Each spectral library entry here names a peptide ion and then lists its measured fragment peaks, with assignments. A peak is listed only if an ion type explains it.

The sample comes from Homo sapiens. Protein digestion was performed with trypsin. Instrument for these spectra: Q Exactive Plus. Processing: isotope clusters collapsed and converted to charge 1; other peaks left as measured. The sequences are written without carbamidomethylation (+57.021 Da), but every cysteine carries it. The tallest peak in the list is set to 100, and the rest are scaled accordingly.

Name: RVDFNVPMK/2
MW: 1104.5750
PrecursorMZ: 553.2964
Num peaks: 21
84.081 39 immonium K-NH3
87.055 10 immonium N
104.053 8 immonium M
120.080 14 immonium F
129.102 45 y1-H2O+
130.086 28 y1-NH3+
147.112 45 y1+
278.152 24 y2+
354.174 4 b3-NH3+
371.202 21 b3+
375.204 41 y3+
518.271 16 b4+
604.316 11 a5+
615.285 11 b5-NH3+
632.311 99 b5+
703.384 100 a6+
714.356 4 b6-NH3+
731.380 63 b6+
931.476 15 a8+
959.474 5 b8+
1105.573 24 precursor+
Assignment confidence: near certain

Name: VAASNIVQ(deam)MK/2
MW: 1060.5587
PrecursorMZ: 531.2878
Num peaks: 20
84.082 21 immonium K-NH3
86.097 100 immonium L/I
87.056 9 immonium N
129.103 28 y1-H2O+
130.087 11 y1-NH3+
143.118 57 a2+
147.113 19 y1+
171.113 49 b2+
242.151 6 b3+
273.120 7 int. ASN
278.154 16 y2+
315.167 8 int. SNI
386.204 9 int. ASNI
389.187 11 y3-H2O+
407.197 15 y3+
506.266 17 y4+
733.393 6 y6+
820.423 14 y7+
891.462 19 y8+
962.498 11 y9+
Assignment confidence: near certain

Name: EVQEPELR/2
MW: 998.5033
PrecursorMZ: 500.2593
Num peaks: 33
70.066 11 immonium P
72.081 17 immonium V
84.045 24 immonium E-H2O
86.097 6 immonium L/I
101.071 39 immonium Q
102.055 10 a1+
112.087 1 immonium R-NH3
158.092 4 y1-NH3+
175.119 19 y1+
199.108 2 int. EP-CO
201.123 45 a2+
209.091 1 int. EP-H2O
211.107 14 b2-H2O+
227.102 9 int. EP
228.134 5 int. VQ
229.118 3 b2+
230.113 5 int. QE-CO
240.098 10 int. QE-H2O
258.108 11 int. QE
271.176 6 y2-NH3+
288.202 40 y2+
339.166 14 b3-H2O+
357.175 1 b3+
399.235 1 y3-H2O+
417.245 5 y3+
496.288 1 y4-H2O+
497.271 9 y4-NH3+
514.298 100 y4+
625.328 8 y5-H2O+
643.340 21 y5+
753.387 15 y6-H2O+
754.372 14 y6-NH3+
771.398 25 y6+
Assignment confidence: near certain